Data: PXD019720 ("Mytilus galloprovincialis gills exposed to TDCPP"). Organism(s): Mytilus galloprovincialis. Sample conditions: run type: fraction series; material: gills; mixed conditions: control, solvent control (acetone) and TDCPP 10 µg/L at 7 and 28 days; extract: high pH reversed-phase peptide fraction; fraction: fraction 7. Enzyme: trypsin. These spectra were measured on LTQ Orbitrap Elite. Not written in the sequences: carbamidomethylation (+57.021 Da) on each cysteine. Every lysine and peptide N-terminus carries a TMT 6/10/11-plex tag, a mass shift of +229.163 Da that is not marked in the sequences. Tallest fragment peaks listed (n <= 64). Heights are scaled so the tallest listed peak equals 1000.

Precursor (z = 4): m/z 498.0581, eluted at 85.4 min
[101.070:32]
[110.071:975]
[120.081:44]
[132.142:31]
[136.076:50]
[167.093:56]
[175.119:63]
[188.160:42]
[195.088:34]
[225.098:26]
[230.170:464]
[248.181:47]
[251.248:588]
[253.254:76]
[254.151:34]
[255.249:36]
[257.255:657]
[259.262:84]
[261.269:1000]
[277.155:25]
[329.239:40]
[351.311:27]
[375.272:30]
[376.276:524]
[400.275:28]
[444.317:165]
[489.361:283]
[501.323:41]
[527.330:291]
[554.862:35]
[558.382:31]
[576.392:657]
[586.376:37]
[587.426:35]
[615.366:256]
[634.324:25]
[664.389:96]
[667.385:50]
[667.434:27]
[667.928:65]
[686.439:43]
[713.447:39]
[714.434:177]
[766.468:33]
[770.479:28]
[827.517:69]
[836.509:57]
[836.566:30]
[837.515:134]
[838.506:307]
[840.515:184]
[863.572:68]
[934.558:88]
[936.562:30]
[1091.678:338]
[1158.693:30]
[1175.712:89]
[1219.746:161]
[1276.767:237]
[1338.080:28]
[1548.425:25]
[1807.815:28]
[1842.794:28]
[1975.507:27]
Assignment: KIYIDQGHSIK - very high
Elemental formula: C83[13C]12H156N19[15N]3O23
Share of listed intensity explained: 42%
Cleavages seen: 8 of 10
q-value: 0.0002
Protein match: Uncharacterized protein (MGAL_10B040954, A0A8B6HK15)
Neutral mass: 1988.203 Da
Stretches of unproven order: I2-Y3, I4-D5
What each peak is: 110.071 (imm(H)); 576.392 (y3); 376.276 (y1); 230.170 (intact tag); 1091.678 (b5); 489.361 (y2); 1276.767 (b7); 1219.746 (b6); 863.572 (b3); 136.076 (imm(Y)); 713.447 (y4); 587.426 (b1); 101.070 (imm(Q)); 558.382 (y3-18); 770.479 (y5)